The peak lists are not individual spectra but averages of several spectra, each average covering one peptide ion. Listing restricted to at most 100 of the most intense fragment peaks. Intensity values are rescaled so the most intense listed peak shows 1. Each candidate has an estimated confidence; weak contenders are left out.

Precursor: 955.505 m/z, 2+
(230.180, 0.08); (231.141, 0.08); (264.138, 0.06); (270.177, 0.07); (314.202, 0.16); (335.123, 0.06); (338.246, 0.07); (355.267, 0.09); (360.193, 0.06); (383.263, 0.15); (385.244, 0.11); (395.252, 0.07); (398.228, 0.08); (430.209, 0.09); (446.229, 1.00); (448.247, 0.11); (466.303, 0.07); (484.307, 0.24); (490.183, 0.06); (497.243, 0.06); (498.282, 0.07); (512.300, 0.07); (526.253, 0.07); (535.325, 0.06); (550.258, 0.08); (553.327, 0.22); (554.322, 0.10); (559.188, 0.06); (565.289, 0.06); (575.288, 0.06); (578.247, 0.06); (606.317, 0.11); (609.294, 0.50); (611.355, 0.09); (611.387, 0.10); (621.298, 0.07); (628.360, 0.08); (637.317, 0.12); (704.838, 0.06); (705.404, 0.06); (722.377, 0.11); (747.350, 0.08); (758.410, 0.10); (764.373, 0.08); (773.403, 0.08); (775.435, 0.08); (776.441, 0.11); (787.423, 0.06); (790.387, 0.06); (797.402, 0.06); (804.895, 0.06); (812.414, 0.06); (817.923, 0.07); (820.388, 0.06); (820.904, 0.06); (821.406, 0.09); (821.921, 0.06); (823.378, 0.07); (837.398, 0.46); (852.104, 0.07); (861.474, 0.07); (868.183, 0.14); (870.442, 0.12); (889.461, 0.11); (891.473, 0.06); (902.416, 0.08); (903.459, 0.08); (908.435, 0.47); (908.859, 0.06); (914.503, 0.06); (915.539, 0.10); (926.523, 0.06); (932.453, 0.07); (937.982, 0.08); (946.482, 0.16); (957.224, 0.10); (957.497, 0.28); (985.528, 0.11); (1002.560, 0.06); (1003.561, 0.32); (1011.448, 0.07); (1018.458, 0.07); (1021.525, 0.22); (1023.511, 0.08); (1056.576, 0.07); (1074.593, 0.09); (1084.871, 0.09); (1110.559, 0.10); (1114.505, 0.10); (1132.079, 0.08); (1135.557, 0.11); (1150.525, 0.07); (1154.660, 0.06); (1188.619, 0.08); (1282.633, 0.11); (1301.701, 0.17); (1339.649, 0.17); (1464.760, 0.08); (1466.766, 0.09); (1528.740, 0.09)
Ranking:
  AVVLTSGFNLADLYPSSR (confidence 99%)
Monoisotopic mass: 1908.9945 Da; Residues whose order the peaks leave open: A1-V2, P15-R18
Assignments: 446.23 y4, 609.29 y5, 908.44 y8, 837.40 y7, 484.31 b5, 553.33 b6-H2O, 1021.53 y9, 1301.70 b13, 1339.65 y12, 946.48 prec-H2O²⁺, 314.20 internal VLT, 383.26 b4, 870.44 y16²⁺, 1135.56 y10, 889.46 b9, 985.53 b10-NH3, 1282.63 y11, 722.38 y6, 554.32 b6-H2O iso1, 355.27 a4, 821.41 y15²⁺ iso1, 628.36 b7, 764.37 y14²⁺, 1188.62 b12, 775.44 b8, 1464.76 b14, 270.18 b3, 861.47 a9, 466.30 b5-H2O, 1056.58 b11-NH3, 820.39 y7-NH3, 821.92 y15²⁺ iso2, 820.90 y15²⁺, 1002.56 b10, 812.41 y15-NH3²⁺, 704.84 y13-H2O²⁺

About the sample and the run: Species of origin: Zea mays. Fragmentation: CID.